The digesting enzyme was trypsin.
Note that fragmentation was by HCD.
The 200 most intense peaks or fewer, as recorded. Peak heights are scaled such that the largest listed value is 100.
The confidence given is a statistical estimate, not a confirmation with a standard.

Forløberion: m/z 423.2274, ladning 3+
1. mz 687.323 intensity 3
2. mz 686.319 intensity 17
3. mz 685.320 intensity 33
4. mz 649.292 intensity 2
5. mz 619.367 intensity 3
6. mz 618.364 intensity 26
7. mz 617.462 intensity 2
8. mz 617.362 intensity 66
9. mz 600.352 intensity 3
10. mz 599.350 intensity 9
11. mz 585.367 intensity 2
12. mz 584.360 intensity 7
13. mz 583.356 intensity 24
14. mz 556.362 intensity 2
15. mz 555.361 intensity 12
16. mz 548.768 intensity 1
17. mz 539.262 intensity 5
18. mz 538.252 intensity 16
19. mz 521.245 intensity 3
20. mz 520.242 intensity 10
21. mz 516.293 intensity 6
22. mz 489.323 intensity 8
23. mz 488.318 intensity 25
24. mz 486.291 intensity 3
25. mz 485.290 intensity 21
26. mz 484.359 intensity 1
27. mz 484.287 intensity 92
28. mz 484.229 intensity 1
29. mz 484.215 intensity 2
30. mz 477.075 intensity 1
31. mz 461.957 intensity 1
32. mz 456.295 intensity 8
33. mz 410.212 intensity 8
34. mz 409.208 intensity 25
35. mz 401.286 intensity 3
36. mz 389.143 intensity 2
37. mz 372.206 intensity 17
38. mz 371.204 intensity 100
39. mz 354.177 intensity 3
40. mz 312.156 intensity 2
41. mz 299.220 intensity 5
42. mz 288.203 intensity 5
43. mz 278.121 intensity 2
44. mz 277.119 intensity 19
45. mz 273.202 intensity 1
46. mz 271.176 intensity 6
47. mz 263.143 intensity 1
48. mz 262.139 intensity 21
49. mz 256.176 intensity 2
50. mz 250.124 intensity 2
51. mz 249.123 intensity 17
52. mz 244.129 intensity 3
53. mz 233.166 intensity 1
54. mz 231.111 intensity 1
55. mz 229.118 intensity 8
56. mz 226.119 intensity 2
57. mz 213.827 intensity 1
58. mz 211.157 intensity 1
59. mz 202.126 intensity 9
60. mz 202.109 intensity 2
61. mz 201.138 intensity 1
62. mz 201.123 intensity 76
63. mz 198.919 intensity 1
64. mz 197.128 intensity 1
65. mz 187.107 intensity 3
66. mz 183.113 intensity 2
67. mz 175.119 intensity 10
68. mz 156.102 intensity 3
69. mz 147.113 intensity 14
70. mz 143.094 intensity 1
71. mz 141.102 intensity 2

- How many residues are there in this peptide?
  It has 10 residues.

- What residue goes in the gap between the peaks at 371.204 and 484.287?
  Observed 113.083, residue mass 113.084, matched to leucine or isoleucine (L/I).

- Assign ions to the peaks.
  y1 147.113
y2 262.139
y3 409.208
y4 538.252
y5 685.320
b2 256.176
b3 371.204
b4 484.287
b5 583.356
y2-H2O 244.129
y4-H2O 520.242
b3-NH3 354.177
a4 456.295
a5 555.361
DL-CO internal 201.123
DL internal 229.118
FE-CO internal 249.123
FE internal 277.119
DL-CO internal isotope 202.126
FE-CO internal isotope 250.124
y2 isotope 263.143
FE internal isotope 278.121
b3 isotope 372.206
y3 isotope 410.212
b4 isotope 485.290
b4 2nd isotope 486.291
y4-H2O isotope 521.245
a5 isotope 556.362
b5 isotope 584.360
b5 2nd isotope 585.367
y5 isotope 686.319
y5 2nd isotope 687.323

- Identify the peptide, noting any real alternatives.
  * RVDLVFEFDK: 99%